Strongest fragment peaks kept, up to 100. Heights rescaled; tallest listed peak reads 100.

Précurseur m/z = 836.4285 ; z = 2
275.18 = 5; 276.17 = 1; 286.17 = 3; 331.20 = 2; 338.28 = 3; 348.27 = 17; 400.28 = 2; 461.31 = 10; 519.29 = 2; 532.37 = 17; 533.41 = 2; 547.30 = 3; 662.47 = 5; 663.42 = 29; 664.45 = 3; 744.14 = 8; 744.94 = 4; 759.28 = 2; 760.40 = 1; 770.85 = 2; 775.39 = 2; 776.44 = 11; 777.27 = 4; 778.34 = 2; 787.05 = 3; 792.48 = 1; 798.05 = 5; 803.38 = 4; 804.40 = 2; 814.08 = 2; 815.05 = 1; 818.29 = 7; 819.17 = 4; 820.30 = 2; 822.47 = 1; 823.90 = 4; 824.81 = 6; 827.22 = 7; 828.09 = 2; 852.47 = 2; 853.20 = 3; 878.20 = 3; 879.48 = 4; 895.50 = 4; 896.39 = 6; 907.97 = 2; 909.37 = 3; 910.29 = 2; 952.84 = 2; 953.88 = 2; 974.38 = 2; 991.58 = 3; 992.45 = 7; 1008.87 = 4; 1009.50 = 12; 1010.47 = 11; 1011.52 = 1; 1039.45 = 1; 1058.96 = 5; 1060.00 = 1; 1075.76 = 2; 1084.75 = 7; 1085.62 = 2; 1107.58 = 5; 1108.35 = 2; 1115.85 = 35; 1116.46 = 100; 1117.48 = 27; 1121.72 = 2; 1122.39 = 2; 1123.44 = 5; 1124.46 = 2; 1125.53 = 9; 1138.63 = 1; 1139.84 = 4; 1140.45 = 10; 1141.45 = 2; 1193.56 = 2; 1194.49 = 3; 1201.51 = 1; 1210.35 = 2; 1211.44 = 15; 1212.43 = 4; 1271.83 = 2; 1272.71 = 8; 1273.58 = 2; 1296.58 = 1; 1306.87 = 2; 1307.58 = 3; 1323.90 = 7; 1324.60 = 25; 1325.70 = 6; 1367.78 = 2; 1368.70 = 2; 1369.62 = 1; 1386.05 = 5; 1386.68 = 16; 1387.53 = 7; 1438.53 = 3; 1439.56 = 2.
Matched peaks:
286.17 → b2
547.30 → b4
787.05 → y13 2+
895.50 → y8
992.45 → y9-H2O
1107.58 → y10-H2O
1116.46 → b9-H2O
1125.53 → y10
1272.71 → y11
1273.58 → y11 M+1
1368.70 → y12-H2O
1386.68 → y12
1387.53 → y12 M+1
Candidates, best first:
  VWNFDDLIMAINSK[Label:13C(6)], fair

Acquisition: Organism of origin: Saccharomyces cerevisiae. Sample details: material: daughter cells; treatment: alpha-factor synchronization; time: one cell cycle after G1 release; fraction: fraction 3. The sample was digested using trypsin. The peptides were measured on LTQ Orbitrap. Low-resolution MS/MS; allow 0.5 m/z on fragment masses.